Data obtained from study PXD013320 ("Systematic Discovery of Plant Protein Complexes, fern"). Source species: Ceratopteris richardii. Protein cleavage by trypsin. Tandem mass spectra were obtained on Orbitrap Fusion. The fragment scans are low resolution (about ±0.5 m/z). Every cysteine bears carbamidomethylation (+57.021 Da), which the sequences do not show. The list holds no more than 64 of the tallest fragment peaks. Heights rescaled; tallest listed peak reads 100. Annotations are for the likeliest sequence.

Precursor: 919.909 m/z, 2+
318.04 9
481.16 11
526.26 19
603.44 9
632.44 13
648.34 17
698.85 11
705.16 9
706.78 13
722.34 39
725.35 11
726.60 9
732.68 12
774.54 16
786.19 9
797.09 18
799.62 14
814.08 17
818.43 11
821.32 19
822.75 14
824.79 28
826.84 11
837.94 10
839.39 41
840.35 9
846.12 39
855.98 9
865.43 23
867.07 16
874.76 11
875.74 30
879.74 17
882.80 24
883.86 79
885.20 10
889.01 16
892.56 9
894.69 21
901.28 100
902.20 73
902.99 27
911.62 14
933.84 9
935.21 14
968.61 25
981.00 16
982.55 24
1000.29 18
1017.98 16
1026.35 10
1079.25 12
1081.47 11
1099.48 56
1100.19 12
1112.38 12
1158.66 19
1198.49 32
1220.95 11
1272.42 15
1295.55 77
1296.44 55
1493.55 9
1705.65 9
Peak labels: {"725.35": "y7", "839.39": "y8", "1099.48": "y10", "1198.49": "y11", "1295.55": "y12", "648.34": "y12^2+", "698.85": "y13^2+", "1000.29": "b9", "821.32": "y8-18", "1081.47": "y10-18", "526.26": "b5-18", "722.34": "b7-18", "840.35": "y8 isotope", "1296.44": "y12 isotope"}
Peptide call: EPSETPVMENGEGATYK
Est. probability: 90%
Modifications: none | Monoisotopic mass: 1837.8040 Da | Explained intensity: 30% | Bonds covered: 6 of 16 | Residues whose order the peaks leave open: E1-E4, M8-E9, G11-K17